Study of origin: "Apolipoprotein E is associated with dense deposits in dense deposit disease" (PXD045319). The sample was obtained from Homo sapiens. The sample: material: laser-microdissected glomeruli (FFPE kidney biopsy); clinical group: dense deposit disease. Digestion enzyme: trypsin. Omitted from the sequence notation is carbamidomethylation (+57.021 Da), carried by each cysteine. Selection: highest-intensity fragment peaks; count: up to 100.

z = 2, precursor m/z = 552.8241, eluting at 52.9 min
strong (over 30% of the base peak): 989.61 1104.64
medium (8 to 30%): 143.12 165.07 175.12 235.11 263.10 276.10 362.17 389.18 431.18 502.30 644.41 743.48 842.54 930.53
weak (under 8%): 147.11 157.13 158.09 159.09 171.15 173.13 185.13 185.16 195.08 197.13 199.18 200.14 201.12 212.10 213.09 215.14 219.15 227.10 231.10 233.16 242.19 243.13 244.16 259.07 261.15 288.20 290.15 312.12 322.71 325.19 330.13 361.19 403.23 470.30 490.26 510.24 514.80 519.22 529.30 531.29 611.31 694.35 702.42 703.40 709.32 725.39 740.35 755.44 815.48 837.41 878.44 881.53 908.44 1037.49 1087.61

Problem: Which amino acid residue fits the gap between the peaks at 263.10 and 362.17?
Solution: Gap: 99.07 | Match: valine (V) | Residue mass: 99.07

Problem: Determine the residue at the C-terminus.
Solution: R, that is, arginine.

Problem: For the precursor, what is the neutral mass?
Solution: 1103.634 Da [(m/z − 1.00728) × 2].

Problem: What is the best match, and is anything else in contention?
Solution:
1. DFVVK[+14.0157]VIDR, probability 90%

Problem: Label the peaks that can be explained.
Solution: 158.09 = y1-NH3, 175.12 = y1, 235.11 = a2, 263.10 = b2, 290.15 = y2, 322.71 = y5++, 362.17 = b3, 403.23 = y3, 470.30 = int(K[+14.0157]VID), 502.30 = y4, 644.41 = y5, 702.42 = b6, 743.48 = y6, 842.54 = y7, 930.53 = b8, 989.61 = y8, 1104.64 = precursor